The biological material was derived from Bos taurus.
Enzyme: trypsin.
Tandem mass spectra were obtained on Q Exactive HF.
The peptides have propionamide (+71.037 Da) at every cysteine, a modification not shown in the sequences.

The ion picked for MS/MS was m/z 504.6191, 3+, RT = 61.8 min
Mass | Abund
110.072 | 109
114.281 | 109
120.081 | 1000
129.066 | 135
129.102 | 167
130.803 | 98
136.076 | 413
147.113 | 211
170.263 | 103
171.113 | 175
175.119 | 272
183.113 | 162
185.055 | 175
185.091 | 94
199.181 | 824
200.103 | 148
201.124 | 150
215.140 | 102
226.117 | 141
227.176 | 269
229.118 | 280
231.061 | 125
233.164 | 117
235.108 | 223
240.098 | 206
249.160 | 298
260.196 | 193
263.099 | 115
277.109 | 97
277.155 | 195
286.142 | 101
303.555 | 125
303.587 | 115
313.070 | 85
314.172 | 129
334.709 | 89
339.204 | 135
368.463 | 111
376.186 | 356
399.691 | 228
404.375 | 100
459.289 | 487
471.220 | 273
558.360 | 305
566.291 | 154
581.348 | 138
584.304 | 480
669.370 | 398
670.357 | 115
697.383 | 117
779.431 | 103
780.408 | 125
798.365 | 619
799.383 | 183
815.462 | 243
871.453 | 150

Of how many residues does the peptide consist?
Its length is 14 residues.

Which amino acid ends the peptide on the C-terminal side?
Lysine, i.e. K.

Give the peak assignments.
- y_1, 147.113
- y_2, 260.196
- y_4, 459.289
- y_5, 558.360
- y_7, 815.462
- b_2, 185.091
- b_5, 471.220
- b_6, 584.304
- b_7, 697.383
- y_1-H2O, 129.102
- b_6-H2O, 566.291

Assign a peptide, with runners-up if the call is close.
SPSAQLLEQVAQLK
Probability: 0.99